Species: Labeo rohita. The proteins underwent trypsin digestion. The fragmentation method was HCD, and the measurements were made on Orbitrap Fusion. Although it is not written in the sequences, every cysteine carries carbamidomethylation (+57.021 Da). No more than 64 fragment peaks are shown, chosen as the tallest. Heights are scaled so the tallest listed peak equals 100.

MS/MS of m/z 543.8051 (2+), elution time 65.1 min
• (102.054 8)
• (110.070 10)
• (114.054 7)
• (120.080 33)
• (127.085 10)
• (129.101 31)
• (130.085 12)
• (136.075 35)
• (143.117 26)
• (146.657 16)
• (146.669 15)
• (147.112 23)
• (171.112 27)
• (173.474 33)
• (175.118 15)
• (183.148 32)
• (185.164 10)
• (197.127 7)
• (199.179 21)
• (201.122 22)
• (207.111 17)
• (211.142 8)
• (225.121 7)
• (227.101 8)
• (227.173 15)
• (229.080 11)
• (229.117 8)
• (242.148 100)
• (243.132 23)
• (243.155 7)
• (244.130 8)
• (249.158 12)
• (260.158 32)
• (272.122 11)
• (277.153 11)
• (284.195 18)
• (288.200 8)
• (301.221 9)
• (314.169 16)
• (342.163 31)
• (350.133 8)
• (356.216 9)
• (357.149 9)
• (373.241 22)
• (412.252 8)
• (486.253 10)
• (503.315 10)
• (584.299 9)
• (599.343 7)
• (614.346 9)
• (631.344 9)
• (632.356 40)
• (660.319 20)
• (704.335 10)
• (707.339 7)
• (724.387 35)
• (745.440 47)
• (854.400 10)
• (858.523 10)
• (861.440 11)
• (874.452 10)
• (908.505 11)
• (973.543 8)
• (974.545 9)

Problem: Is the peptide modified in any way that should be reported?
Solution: Reportable modification: yes; acetylation on the N-terminus.

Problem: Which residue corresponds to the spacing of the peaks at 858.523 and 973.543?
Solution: Peak-to-peak difference 115.020; matches aspartate (D), residue mass 115.027.

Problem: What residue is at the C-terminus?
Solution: Lysine (K).

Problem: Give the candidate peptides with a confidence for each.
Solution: [Acetyl]-ADLIEDKIK
Chance of being right: 99%

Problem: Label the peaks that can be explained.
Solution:
| m/z | ion |
|---|---|
| 102.05 | immonium E |
| 114.05 | b1 |
| 129.10 | y1-H2O |
| 130.09 | y1-NH3 |
| 147.11 | y1 |
| 229.08 | b2 |
| 243.16 | y4-H2O++ |
| 314.17 | a3 |
| 342.16 | b3 |
| 356.22 | int(LIE) |
| 486.25 | int(IEDK) |
| 503.32 | y4 |
| 614.35 | y5-H2O |
| 632.36 | y5 |
| 745.44 | y6 |
| 858.52 | y7 |
| 973.54 | y8 |
| 974.55 | y8 M+1 |

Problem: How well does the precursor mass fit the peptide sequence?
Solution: Calculation gives m/z 543.8057, hence an error of -1.1 ppm.

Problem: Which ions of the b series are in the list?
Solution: b1, b2 and b3.

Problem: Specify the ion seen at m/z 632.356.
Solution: Peak at m/z 632.356, assigned y5: the last 5 residues (EDKIK), charge 1+.

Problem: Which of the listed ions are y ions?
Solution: y1, y4, y5, y6, y7 and y8.